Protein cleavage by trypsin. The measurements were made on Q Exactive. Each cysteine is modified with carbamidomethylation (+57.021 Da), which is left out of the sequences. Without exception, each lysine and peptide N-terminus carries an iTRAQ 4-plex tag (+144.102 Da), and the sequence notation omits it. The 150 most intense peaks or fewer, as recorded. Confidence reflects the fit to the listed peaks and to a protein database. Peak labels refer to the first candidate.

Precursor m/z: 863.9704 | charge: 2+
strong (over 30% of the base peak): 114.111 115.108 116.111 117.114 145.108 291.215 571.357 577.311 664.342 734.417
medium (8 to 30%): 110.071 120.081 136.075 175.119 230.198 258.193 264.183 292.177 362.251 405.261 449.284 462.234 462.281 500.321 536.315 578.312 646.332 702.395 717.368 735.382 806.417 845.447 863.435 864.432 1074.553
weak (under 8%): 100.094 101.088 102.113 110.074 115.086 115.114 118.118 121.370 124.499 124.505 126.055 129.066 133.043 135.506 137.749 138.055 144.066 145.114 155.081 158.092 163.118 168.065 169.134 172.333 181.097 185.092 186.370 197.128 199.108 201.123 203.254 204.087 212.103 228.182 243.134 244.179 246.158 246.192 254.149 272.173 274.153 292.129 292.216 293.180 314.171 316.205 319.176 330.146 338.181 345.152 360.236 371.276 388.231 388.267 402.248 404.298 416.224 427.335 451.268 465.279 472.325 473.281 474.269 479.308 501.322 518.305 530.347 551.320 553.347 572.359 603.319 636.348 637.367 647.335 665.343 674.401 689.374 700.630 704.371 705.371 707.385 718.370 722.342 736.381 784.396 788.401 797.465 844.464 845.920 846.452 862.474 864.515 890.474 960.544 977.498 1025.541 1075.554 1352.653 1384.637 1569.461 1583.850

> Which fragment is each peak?
291.215	y(1) +K
362.251	y(2) +A
449.284	y(3) +S
536.315	y(4) +S
637.367	y(5) +T
734.417	y(6) +P
1025.541	y(8) +YQ
735.382	y(12)²⁺
258.193	b(1) +L
371.276	b(2) +L
500.321	b(3) +E
571.357	b(4) +A
702.395	b(5) +M
518.305	y(4)-H2O
844.464	y(7)-H2O
845.447	y(7)-NH3
553.347	b(4)-H2O
230.198	a(1)
472.325	a(3)
674.401	a(5)
314.171	int LEA
136.075	imm Y
145.108	intact tag
114.111	reporter ion
115.108	reporter ion
115.114	reporter ion
116.111	reporter ion
117.114	reporter ion
118.118	reporter ion 13C
292.216	y(1) 13C
501.322	b(3) 13C
572.359	b(4) 13C
846.452	y(7)-NH3 13C

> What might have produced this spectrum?
LLEAMYQPTSSAK
ID confidence: 0.99
Alternative assignments: none